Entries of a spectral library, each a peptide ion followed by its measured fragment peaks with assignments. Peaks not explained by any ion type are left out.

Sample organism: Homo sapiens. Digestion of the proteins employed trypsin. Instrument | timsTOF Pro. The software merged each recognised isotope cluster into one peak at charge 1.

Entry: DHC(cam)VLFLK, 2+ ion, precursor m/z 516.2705
407.265[27] <y3>
458.754[14] <y7^2>
507.269[17] <p-H2O^2>
512.189[57] <b4>
520.260[12] <int. C(cam)VLF>
520.351[23] <y4>
619.418[33] <y5>
625.277[100] <b5>
744.352[11] <a6>
754.324[10] <b6-H2O>
772.348[46] <b6>
779.453[94] <y6>
Probability: 99%